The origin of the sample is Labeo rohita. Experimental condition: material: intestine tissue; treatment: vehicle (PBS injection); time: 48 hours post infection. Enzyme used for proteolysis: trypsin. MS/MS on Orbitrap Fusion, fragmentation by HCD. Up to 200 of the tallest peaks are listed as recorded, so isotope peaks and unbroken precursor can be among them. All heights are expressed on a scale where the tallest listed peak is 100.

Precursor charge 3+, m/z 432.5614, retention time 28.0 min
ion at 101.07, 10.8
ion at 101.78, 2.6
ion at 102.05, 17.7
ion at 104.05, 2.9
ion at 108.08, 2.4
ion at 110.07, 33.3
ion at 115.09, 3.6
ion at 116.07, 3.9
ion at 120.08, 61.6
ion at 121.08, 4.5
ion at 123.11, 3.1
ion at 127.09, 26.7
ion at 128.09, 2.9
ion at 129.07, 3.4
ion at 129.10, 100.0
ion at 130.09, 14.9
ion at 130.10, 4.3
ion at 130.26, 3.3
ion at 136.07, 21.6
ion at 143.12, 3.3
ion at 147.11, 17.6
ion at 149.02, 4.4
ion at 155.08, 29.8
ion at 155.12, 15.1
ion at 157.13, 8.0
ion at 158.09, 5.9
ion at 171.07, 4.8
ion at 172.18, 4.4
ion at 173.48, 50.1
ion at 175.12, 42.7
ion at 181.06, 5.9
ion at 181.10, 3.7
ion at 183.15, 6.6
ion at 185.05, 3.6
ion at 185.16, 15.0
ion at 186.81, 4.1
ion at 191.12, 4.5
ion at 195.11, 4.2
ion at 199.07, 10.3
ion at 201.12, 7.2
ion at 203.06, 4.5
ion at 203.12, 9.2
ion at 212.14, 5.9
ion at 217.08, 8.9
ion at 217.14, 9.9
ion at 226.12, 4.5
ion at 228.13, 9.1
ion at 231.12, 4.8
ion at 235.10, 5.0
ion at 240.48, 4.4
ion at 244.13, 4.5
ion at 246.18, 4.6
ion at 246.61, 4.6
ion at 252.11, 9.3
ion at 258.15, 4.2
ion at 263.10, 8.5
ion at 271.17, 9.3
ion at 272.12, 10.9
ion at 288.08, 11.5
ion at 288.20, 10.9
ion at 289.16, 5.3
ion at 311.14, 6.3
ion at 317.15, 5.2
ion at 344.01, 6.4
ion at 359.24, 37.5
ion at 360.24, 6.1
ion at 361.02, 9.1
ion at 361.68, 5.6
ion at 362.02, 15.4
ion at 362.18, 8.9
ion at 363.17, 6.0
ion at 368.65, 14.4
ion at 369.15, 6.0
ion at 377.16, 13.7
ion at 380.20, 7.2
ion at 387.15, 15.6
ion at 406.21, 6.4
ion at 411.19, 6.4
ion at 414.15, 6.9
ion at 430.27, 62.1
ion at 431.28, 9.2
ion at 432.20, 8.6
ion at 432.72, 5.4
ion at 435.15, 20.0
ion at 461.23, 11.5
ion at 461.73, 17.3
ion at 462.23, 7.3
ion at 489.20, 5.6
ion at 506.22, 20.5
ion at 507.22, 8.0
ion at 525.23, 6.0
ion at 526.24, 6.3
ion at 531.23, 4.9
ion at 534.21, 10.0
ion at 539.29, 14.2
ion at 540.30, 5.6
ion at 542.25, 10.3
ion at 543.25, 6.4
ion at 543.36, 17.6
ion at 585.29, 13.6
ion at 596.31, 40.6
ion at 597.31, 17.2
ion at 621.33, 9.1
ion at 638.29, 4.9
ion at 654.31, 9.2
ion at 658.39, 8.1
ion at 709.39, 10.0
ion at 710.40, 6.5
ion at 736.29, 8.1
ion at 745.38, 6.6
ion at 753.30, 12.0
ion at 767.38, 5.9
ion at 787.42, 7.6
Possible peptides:
1. KNHEEDLAALR, 99%
Modifications: none
Calculated monoisotopic mass: 1294.6630 Da
Explained intensity: 27%
Bonds covered: 8 of 10
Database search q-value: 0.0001
Order not shown by the fragments: K1-H3
Fragment ions:
175.12 y1
288.20 y2
359.24 y3
430.27 y4
543.36 y5
658.39 y6
787.42 y7
380.20 b3
638.29 b5
753.30 b6
377.16 b6^2
158.09 y1-NH3
271.17 y2-NH3
226.12 b2-NH3
363.17 b3-NH3
246.61 b4-NH3^2
311.14 b5-NH3^2
736.29 b6-NH3
368.65 b6-NH3^2
102.05 E immonium
110.07 H immonium
360.24 y3 13C
369.15 b6-NH3^2 13C
431.28 y4 13C